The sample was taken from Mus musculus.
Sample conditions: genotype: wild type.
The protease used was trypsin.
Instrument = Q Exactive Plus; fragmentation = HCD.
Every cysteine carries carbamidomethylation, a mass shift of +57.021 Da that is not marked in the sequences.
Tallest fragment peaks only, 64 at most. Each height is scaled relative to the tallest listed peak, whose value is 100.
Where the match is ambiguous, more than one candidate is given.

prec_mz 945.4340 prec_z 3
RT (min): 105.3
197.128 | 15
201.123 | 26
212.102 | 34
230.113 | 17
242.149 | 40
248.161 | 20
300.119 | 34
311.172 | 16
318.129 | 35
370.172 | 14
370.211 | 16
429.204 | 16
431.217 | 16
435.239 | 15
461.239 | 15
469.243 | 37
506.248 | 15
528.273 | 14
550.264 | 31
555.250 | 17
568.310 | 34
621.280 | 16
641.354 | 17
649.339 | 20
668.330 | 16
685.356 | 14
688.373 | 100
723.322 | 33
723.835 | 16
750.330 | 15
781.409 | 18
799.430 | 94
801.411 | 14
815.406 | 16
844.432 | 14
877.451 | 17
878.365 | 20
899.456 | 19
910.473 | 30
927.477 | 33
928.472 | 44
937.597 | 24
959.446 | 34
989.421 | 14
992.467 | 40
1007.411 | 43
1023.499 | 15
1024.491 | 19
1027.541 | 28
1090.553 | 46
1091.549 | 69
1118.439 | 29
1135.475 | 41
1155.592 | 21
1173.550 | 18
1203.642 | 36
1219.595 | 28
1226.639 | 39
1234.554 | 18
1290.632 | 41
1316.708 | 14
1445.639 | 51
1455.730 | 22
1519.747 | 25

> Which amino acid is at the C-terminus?
K, lysine.

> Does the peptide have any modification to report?
No.

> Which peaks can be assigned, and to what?
| m/z | ion |
|---|---|
| 248.161 | y2 |
| 300.119 | b3-H2O |
| 311.172 | int PNV |
| 318.129 | b3 |
| 370.172 | int PGSQ |
| 431.217 | b4 |
| 469.243 | int PGSQV |
| 506.248 | y4 |
| 528.273 | b5 |
| 568.310 | int PGSQVV |
| 621.280 | y5 |
| 723.322 | y12 2+ |
| 750.330 | y6 |
| 878.365 | y7 |
| 899.456 | b9 |
| 989.421 | y8-H2O |
| 1007.411 | y8 |
| 1118.439 | y9-NH3 |
| 1135.475 | y9 |
| 1234.554 | y10 |
| 1445.639 | y12 |

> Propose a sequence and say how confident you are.
TSELPGSQVVFEDPNVQEQEDEETK
Probability correct: 0.99

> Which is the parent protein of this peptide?
Na(+)/citrate cotransporter (Slc13a5, Q67BT3), residues 181 to 205.

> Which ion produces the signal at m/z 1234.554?
It is y10 at m/z 1234.554: the last 10 residues (VQEQEDEETK), charge 1+.

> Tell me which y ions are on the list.
y2, y4, y5, y6, y7, y8, y9, y10 and y12.